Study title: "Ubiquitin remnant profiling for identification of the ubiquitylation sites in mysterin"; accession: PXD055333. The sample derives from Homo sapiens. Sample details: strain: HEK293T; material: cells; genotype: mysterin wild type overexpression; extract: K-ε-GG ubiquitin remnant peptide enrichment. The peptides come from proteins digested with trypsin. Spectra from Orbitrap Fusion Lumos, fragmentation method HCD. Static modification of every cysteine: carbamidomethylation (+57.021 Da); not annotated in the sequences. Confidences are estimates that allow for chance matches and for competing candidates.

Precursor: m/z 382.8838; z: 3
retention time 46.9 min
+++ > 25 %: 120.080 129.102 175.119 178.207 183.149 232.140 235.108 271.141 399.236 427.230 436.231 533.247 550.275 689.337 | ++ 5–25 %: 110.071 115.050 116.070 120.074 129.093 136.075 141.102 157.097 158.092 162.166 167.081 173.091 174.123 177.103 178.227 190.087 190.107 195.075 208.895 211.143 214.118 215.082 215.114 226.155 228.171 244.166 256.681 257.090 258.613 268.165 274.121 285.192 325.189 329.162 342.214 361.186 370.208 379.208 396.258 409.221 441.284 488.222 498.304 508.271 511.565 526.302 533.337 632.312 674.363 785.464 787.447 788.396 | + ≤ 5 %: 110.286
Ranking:
* VK(gg)VGVNGFGR | 99%
Elemental formula: C50H83N17O14
Precursor mass error: -0.8 ppm
Intensity explained: 57%
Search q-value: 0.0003
Protein: Glyceraldehyde-3-phosphate dehydrogenase (GAPDH, P04406)
Location: 4-13
Observed mass: 1145.630 Da
Residues the ladder does not order: V1-K2
Peak identities: Imm-F = 120.080, internal VG-CO = 129.102, internal VG = 157.097, y1-NH3 = 158.092, y1 = 175.119, y3++ = 190.107, internal VN = 214.118, y2-NH3 = 215.114, y2 = 232.140, internal GVN = 271.141, b2-NH3 = 325.189, b2 = 342.214, internal VGVN = 370.208, y3 = 379.208, internal K(gg)VG = 399.236, y4 = 436.231, b3 = 441.284, b4 = 498.304, y5-NH3 = 533.247, y5 = 550.275, y6-NH3 = 632.312, y7-NH3 = 689.337, y8-NH3 = 788.396